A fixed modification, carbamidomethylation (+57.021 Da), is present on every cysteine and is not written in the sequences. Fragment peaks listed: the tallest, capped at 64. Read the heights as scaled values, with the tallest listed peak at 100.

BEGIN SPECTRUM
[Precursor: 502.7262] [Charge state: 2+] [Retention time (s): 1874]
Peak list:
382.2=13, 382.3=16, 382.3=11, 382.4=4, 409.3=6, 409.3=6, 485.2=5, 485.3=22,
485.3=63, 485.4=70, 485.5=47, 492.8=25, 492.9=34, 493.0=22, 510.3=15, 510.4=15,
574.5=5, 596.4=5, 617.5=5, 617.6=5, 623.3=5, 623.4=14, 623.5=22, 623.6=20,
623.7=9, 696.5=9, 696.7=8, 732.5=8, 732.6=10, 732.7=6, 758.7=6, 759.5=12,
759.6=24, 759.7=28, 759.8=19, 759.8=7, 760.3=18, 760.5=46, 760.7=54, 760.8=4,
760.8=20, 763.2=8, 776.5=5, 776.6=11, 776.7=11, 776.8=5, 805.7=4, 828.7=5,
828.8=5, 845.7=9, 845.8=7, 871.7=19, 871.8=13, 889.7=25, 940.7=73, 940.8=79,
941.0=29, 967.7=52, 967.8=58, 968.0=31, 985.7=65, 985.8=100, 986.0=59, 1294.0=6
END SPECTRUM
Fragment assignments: y6 at 760.7; y7 at 889.7; y5 at 623.5; y7-H2O at 871.7; b3 at 382.3; y4 at 510.4; y3 at 409.3; b5 at 596.4
Putative peptide: DEHLTSM(ox)R
Confidence: 60%
Other possibilities: something unlisted, 40%
Measured neutral mass: 1003.438 Da

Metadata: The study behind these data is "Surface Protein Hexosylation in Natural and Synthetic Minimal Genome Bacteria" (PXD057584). The study covers Mycoplasmoides genitalium G37 and Mycoplasma mycoides subsp. capri str. GM12. Sample details: strain: JCVI-Syn3A; material: membrane-enriched cell fraction; genotype: synthetic minimal genome; medium: SP4 medium with 3 mg/mL maltose; time: stationary phase; extract: trypsin/Lys-C digest, C18 cleanup. Digestion of the proteins employed trypsin. Data acquired on LTQ Orbitrap Velos Pro. Fragment tolerance: 0.5 m/z.